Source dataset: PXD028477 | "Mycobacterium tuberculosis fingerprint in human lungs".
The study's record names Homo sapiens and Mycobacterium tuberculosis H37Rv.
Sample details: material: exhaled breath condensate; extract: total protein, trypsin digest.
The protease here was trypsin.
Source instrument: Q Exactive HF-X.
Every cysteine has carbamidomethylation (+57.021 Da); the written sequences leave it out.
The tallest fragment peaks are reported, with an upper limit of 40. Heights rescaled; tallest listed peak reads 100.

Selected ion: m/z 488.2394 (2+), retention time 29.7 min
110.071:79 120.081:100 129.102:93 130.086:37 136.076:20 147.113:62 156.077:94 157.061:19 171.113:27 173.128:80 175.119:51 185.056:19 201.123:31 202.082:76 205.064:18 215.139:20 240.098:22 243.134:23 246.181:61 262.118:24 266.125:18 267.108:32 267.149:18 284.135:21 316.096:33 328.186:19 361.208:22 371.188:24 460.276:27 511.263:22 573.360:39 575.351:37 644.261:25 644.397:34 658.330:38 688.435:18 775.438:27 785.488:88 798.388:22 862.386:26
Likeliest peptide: LGM(+15.99)FNIQH
Reliability: 99%
Alternative assignments: nothing close
Elemental formula: C43H66N12O12S; Monoisotopic mass: 974.4644 Da; Backbone bonds with an ion: 6 of 7; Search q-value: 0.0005; From protein: Alpha-1-antitrypsin (SERPINA1, P01009); Protein positions: 248-255; Neutral mass: 974.464 Da; Residues whose order the peaks leave open: N5-I6
Assignments: 110.071 H immonium, 120.081 F immonium, 156.077 y1, 171.113 b2, 266.125 y2-H2O, 267.108 y2-NH3, 284.135 y2, 511.263 y4, 658.330 y5, 798.388 y7-CH4SO, 862.386 y7